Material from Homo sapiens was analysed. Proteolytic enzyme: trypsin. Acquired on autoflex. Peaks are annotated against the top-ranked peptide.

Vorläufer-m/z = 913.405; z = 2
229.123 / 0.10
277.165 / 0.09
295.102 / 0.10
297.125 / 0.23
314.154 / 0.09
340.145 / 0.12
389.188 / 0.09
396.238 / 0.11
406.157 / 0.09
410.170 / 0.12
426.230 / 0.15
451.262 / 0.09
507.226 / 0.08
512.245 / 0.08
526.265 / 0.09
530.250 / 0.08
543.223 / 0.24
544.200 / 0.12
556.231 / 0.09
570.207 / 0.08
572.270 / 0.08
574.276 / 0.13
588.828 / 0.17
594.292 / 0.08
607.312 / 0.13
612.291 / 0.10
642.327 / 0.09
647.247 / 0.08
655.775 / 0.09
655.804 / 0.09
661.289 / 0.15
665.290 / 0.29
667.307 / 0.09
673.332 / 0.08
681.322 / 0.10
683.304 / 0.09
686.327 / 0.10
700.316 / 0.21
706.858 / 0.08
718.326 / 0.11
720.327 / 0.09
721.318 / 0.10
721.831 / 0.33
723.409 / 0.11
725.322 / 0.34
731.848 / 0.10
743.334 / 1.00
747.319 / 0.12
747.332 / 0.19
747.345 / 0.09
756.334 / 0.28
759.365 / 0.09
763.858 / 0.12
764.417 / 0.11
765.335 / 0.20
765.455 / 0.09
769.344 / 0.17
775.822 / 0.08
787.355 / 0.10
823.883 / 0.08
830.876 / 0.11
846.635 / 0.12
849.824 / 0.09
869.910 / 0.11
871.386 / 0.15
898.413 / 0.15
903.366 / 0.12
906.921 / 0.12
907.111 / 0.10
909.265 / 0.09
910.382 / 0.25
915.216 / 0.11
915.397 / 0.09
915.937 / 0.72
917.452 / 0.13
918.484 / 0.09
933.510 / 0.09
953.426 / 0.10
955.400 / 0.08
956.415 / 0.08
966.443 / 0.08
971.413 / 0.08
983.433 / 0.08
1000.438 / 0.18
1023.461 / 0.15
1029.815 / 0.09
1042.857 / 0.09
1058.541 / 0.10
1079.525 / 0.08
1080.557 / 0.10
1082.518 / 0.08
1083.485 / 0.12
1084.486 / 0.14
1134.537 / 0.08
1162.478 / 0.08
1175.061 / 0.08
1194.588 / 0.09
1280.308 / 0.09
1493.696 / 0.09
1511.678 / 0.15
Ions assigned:
297.125  y2
955.400  y8
1083.485  y9
543.223  b5
743.334  b7
871.386  b8
1000.438  b9
725.322  b7-H2O
983.433  b9-NH3
1511.678  b14-H2O
1084.486  y9 13C
Top candidate: MADPQSIQESQNLSMF
Conf.: favoured
Alternatives: none found
Neutral mass: 1824.795 Da